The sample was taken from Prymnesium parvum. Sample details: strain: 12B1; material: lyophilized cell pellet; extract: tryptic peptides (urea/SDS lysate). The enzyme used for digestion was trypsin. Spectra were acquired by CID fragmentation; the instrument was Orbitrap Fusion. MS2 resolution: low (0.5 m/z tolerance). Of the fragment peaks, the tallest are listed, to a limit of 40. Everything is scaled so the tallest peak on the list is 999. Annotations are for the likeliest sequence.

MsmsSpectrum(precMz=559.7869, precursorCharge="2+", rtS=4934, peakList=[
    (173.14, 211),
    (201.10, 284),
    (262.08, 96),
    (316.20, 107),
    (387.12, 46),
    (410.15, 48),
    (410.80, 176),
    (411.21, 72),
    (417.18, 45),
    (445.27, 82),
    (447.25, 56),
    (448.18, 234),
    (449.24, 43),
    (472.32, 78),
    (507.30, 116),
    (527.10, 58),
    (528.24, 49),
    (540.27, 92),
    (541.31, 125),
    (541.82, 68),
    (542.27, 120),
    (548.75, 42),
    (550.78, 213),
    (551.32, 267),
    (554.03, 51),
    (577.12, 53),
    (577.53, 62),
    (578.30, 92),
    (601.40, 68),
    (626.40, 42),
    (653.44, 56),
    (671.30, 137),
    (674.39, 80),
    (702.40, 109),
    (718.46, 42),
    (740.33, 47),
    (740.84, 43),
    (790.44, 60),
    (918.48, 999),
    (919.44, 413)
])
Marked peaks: y7 = 918.48, y7 13C = 919.44, b2 = 201.10, y3 = 448.18, p-H2O 2+ = 550.78, a2 = 173.14, b6 = 671.30, b3 = 316.20, y2 = 262.08, b5-H2O = 540.27, b4 = 445.27, y5 = 674.39, b6-H2O = 653.44, a4 = 417.18, y3 13C = 449.24
Candidates, best first:
  TVDELIWDK (prob. 0.99)
Theoretical neutral mass: 1117.5655 Da; Error: -5.6 ppm; Intensity explained: 61%; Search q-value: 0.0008; Precursor neutral mass: 1117.559 Da; Residues whose order the peaks leave open: T1-V2, D8-K9